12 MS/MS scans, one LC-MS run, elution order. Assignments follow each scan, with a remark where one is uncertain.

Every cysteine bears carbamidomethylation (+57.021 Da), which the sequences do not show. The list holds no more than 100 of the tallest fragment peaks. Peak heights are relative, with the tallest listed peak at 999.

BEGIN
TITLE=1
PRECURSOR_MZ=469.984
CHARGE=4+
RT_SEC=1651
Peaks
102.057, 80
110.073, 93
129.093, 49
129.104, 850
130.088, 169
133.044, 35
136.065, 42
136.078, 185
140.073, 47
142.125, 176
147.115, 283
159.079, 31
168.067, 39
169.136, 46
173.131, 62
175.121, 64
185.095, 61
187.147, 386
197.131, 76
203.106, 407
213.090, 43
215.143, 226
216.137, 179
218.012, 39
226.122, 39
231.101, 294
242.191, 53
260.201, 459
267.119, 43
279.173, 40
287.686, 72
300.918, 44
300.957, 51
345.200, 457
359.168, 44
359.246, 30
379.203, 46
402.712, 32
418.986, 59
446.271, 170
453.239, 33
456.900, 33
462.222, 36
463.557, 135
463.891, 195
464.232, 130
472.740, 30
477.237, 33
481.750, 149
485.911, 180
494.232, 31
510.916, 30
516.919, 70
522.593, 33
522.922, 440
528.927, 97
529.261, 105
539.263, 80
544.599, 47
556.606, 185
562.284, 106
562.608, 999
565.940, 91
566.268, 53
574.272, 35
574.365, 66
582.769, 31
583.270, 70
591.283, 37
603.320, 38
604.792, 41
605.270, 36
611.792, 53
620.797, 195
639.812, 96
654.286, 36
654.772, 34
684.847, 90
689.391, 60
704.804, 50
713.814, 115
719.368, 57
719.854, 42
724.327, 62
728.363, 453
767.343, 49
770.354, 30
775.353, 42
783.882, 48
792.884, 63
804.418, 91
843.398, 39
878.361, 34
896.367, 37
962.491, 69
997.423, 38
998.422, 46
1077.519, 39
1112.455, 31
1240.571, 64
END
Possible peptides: unassigned
Observed mass: 1875.907 Da

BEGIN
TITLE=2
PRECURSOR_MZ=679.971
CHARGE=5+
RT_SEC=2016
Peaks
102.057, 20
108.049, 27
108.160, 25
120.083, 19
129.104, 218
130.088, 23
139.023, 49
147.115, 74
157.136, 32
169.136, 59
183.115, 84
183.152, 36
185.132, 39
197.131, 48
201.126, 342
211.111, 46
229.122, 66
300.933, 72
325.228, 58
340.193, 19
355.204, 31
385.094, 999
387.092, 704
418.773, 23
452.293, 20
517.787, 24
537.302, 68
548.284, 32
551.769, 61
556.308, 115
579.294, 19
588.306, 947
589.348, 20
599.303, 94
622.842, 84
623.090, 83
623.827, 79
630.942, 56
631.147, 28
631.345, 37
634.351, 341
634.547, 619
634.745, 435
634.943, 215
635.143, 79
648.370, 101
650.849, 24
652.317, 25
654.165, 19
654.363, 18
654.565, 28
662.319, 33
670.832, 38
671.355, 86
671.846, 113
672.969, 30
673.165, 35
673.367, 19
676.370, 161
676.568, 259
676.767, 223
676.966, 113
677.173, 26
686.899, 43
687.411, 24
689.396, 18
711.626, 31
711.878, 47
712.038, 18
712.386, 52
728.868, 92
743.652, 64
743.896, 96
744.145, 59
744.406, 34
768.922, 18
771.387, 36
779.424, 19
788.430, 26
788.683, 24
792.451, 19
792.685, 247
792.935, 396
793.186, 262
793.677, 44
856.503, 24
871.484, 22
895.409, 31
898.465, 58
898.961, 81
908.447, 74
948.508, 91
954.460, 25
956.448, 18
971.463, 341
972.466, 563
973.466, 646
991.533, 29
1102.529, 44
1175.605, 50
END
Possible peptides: unidentified
Observed mass: 3394.819 Da

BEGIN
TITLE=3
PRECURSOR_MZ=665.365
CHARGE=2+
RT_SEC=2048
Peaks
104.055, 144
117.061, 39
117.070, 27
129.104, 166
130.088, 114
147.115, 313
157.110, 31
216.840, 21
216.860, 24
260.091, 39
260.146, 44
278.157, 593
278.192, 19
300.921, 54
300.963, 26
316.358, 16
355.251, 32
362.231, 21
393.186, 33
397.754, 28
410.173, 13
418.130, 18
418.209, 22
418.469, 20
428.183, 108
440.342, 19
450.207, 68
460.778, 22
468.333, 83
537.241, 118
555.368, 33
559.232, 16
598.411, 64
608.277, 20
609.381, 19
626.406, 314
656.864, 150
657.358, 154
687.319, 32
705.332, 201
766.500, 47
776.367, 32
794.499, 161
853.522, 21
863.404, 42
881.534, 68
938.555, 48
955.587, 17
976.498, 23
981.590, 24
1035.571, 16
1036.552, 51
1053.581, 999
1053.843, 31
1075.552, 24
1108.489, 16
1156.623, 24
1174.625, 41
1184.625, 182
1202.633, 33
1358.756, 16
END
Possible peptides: none found
Observed mass: 1328.715 Da

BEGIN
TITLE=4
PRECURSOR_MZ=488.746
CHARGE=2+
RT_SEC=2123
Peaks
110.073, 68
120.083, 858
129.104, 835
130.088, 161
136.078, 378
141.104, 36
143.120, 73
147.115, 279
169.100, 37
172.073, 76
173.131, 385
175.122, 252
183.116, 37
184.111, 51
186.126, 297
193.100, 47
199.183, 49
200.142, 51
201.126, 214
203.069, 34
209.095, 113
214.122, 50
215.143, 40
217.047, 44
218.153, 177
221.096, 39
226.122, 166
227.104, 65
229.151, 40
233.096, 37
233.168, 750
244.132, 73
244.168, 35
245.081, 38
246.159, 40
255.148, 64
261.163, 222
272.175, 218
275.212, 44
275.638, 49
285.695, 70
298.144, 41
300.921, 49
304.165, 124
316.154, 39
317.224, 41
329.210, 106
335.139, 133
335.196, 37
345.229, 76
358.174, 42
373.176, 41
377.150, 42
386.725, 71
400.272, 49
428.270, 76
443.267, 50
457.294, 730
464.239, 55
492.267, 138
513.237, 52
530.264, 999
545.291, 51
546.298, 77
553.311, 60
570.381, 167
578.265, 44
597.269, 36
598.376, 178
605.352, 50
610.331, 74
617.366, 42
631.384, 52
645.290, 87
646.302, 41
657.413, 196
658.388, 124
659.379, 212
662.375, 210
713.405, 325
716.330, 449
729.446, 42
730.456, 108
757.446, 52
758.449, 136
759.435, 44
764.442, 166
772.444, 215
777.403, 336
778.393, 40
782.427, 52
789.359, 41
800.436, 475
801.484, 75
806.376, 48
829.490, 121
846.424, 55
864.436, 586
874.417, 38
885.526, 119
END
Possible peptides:
1) FLADPEER 75%
Observed mass: 975.477 Da
Fragment ions: 120.08 (F immonium); 175.12 (y1); 233.17 (a2); 261.16 (b2); 304.17 (y2); 513.24 (y4-17); 530.26 (y4); 645.29 (y5); 716.33 (y6)
Another precursor seems to contribute: DKNGYLDSLGKPR [z=3] - 244.13 (b2); 272.18 (y2); 358.17 (b3); 400.27 (y3); 457.29 (y4); 570.38 (y5); 578.27 (b5); 657.41 (y6); 772.44 (y7); 806.38 (b7); 885.53 (y8)

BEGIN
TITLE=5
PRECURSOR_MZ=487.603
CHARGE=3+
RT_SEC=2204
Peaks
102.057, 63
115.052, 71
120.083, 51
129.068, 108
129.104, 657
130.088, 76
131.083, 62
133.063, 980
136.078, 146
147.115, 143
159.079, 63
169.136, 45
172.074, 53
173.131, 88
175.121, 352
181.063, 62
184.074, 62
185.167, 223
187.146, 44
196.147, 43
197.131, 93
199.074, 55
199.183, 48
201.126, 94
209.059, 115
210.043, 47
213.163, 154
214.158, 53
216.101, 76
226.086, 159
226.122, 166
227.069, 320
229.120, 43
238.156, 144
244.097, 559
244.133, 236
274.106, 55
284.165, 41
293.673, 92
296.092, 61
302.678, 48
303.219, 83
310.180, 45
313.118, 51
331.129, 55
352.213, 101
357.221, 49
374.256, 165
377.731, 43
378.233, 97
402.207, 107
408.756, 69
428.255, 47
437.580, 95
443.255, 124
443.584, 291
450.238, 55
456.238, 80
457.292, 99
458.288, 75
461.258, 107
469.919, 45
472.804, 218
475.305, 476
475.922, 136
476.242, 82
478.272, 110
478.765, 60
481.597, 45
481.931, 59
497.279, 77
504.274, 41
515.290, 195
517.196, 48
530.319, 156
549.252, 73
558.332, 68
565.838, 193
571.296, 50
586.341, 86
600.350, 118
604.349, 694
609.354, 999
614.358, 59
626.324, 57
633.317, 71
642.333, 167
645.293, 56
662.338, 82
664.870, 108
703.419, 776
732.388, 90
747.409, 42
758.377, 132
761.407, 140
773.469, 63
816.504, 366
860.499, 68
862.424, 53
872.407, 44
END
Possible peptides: none found
Observed mass: 1459.787 Da

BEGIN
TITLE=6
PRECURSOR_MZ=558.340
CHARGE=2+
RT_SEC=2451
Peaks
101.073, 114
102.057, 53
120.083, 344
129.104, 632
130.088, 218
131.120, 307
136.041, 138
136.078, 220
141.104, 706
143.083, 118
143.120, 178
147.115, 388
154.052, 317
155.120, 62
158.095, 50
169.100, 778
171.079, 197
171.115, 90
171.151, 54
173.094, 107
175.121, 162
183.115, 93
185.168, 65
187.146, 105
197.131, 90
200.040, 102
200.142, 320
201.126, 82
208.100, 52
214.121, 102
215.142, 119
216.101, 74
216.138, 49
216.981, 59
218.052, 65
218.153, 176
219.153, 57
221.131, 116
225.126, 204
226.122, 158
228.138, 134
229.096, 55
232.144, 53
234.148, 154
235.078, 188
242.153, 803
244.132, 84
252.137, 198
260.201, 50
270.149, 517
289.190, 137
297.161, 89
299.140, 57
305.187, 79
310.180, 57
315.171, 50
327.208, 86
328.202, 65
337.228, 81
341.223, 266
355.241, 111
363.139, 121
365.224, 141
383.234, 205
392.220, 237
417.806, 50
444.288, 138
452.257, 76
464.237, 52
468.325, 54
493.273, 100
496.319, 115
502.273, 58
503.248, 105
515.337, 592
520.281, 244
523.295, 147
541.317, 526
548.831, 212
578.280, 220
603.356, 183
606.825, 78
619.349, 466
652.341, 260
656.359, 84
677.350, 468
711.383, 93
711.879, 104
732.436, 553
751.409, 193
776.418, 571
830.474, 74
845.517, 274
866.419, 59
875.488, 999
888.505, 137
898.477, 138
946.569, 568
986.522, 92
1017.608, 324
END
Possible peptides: unidentified
Observed mass: 1114.665 Da

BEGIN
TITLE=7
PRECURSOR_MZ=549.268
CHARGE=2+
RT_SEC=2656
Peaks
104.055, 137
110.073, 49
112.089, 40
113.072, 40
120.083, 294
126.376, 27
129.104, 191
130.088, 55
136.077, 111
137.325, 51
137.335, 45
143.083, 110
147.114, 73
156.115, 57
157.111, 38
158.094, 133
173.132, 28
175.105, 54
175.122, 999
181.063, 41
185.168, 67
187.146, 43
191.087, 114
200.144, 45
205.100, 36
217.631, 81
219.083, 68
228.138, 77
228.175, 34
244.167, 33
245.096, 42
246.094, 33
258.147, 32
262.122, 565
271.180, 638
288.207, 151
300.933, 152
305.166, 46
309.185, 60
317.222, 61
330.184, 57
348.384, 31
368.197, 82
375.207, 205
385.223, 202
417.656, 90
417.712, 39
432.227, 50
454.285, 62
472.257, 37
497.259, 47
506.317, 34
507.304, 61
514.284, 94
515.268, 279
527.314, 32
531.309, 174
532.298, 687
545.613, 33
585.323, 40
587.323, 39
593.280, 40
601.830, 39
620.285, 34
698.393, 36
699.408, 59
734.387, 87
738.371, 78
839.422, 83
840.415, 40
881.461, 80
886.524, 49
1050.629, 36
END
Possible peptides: none found
Observed mass: 1096.521 Da

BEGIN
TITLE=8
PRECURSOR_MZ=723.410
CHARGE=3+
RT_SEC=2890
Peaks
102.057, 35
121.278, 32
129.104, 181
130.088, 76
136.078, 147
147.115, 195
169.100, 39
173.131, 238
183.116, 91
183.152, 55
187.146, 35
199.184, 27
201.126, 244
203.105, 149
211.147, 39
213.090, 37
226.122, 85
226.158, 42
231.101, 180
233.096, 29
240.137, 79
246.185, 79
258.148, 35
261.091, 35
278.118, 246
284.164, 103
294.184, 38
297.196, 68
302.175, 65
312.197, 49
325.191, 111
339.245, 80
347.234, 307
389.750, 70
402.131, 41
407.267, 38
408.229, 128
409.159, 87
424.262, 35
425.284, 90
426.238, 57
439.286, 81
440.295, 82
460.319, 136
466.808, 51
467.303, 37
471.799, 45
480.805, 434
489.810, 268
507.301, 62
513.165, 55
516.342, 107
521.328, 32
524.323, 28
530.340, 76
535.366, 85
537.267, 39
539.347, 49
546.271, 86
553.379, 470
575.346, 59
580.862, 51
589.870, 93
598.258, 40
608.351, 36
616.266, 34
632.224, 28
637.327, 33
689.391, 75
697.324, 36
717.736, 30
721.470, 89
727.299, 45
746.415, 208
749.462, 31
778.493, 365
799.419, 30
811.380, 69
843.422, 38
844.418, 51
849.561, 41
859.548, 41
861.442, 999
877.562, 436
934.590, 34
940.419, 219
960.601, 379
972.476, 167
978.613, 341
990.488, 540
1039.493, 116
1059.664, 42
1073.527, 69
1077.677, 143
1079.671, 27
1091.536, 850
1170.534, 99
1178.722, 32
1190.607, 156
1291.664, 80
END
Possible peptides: not identified
Observed mass: 2167.208 Da

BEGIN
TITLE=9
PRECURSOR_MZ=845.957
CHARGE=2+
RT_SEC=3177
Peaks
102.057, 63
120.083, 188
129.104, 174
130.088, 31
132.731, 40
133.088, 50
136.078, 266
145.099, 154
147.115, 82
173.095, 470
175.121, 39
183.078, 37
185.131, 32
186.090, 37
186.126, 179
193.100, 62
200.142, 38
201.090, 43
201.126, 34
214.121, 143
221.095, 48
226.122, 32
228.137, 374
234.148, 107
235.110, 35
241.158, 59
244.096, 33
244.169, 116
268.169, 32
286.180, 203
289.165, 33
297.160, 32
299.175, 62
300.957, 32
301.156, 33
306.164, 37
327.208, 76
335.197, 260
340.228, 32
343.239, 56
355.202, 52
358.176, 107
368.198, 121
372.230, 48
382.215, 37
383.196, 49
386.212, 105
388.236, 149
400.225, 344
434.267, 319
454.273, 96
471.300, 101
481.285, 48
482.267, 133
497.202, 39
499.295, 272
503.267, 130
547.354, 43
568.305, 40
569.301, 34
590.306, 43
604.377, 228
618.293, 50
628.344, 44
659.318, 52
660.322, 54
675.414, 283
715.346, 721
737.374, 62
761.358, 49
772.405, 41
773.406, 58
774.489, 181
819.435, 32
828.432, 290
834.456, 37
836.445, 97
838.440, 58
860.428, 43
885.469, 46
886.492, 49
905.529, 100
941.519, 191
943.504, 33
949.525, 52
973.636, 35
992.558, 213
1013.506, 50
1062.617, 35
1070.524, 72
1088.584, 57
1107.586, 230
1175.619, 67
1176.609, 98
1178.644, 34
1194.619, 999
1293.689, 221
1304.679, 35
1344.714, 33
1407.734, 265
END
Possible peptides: none found
Observed mass: 1689.899 Da

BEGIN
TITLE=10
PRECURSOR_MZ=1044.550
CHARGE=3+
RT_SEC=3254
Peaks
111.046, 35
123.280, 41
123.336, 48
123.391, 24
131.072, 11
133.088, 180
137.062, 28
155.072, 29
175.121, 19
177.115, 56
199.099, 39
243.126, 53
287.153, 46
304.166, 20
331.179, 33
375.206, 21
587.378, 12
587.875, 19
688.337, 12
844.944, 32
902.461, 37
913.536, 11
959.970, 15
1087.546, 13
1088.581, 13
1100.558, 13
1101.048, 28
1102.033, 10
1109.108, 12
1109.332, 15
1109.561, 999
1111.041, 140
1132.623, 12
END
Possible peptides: no reliable match
Observed mass: 3130.628 Da

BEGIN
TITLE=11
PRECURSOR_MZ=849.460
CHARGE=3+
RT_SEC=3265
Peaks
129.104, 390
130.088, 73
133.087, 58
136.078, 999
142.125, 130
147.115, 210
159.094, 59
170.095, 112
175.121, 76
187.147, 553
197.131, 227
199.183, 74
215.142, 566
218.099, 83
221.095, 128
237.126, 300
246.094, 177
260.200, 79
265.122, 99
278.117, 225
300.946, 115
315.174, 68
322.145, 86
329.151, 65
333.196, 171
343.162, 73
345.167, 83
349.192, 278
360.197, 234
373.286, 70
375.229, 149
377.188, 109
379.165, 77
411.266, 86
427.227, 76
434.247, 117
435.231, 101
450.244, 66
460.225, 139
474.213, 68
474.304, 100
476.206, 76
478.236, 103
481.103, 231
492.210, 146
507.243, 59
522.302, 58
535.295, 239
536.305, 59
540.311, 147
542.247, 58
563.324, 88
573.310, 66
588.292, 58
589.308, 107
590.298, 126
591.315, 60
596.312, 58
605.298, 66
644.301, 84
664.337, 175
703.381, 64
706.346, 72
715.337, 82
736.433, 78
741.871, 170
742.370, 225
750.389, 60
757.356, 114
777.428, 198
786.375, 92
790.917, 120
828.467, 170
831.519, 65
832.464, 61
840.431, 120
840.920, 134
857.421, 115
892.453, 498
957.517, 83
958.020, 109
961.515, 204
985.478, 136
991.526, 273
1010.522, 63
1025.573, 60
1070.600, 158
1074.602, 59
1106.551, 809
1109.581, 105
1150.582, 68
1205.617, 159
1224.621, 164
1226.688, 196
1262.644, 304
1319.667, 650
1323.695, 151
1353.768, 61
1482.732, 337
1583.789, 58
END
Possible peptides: unidentified
Observed mass: 2545.358 Da

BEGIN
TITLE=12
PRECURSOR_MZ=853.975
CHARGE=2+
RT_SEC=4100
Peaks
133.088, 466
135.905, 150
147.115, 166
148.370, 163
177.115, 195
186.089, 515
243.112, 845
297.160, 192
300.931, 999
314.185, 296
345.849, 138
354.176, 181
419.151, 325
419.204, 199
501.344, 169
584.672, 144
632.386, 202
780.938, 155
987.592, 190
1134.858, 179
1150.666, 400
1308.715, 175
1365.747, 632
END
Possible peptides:
1) GQGVGSAYLELMQLLK 99%
Observed mass: 1705.935 Da
Fragment ions: 147.12 (y1); 186.09 (b2); 243.11 (b3); 501.34 (y4); 632.39 (y5); 987.59 (y8); 1150.67 (y9); 1308.72 (y11); 1365.75 (y12)

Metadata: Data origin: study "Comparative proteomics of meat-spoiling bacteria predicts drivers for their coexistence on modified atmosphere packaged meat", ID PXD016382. Five meat-spoiling bacteria (Brochothrix thermosphacta and four lactic acid bacteria of the genera Carnobacterium and Leuconostoc) were grown in a meat simulation medium under constant aeration with air, 100% N2, 30% CO2/70% O2 or 30% CO2/70% N2. The study asks how oxygen and carbon dioxide reshape each species' proteome, using label-free quantitative proteomics of exponential-phase cells from triplicate cultures. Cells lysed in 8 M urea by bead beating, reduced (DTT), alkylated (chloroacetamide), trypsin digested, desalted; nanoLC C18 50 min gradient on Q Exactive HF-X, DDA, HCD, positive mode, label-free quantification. Recorded for this sample: material: bacterial cells; medium: meat simulation medium; time: exponential growth phase. Cleavage enzyme: trypsin. Setup: Q Exactive HF-X, HCD.